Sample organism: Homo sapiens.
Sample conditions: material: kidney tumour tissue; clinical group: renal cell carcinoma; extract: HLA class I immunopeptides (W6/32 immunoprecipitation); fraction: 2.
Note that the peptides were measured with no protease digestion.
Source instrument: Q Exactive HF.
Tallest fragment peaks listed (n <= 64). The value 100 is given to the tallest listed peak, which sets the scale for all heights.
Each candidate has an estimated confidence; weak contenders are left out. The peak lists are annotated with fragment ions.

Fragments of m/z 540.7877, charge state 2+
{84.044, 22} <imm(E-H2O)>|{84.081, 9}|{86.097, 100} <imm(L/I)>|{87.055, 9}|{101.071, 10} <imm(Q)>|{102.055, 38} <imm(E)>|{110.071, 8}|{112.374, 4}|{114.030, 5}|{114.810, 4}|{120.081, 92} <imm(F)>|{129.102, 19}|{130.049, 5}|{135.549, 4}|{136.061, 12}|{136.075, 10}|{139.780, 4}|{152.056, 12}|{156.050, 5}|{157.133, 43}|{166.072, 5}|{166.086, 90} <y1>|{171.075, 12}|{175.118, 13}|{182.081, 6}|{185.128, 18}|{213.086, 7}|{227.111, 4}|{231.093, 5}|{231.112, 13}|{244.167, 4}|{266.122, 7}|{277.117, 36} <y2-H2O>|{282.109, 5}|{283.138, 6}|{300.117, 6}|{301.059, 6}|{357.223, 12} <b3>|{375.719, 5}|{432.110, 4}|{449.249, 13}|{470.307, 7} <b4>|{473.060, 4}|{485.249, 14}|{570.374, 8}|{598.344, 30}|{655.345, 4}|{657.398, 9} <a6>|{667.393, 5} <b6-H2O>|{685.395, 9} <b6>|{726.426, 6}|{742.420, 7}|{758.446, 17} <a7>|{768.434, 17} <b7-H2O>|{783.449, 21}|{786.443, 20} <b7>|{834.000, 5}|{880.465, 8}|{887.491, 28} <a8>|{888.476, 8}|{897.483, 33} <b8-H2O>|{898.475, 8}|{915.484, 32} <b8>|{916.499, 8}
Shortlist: {"LSRLQSTEF": "confident, 99%"}
Modified residues: none
Formula: C47H77N13O16
Calculated monoisotopic mass: 1079.5611 Da
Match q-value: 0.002
Protein match: Dematin (DMTN, Q08495)
Order taken from the database: L1-R3, Q5-S6